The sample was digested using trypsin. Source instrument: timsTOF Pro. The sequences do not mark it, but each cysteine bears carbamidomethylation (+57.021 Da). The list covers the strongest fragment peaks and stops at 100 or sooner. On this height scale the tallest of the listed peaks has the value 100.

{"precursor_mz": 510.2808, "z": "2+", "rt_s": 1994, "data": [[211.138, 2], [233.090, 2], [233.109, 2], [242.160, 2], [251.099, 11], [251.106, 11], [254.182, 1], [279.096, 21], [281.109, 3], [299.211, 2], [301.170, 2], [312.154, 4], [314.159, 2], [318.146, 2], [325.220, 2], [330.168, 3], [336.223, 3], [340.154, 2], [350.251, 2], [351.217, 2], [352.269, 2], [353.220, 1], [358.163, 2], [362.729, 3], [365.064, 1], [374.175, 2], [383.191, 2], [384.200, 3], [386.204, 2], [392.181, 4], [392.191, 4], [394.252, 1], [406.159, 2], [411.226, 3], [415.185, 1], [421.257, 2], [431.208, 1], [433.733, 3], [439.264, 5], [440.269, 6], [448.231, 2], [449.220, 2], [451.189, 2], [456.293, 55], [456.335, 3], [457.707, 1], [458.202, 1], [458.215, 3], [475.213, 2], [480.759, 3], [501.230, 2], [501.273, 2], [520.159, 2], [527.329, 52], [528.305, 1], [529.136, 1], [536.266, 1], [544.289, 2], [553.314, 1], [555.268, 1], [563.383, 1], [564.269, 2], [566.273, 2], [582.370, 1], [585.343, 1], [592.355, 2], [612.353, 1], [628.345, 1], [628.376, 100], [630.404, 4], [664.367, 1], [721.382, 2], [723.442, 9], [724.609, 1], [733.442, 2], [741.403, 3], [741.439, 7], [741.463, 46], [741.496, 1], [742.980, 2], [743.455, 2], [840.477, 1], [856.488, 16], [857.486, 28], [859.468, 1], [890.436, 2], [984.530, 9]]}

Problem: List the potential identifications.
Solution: YDLTAPLAR
Chance of being right: 99%
Lower-ranked matches: none

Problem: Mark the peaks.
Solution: 628.376 -> y6; 456.293 -> y4; 527.329 -> y5; 741.463 -> y7; 279.096 -> b2; 856.488 -> y8; 251.106 -> a2; 723.442 -> y7-H2O; 439.264 -> y4-NH3; 392.181 -> b3; 312.154 -> int. DLT-H2O; 330.168 -> int. DLT; 501.273 -> p-H2O++; 564.269 -> b5; 374.175 -> b3-H2O; 475.213 -> b4-H2O; 353.220 -> int. APLA

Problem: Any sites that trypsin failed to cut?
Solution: Zero.

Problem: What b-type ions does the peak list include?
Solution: b2, b3 and b5.

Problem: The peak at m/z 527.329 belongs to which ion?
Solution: m/z 527.329 is due to y5, that is, the last 5 residues (APLAR), charge 1+.

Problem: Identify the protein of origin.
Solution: Histidine--tRNA ligase (hisS, Q9A2P3), residues 92 to 100.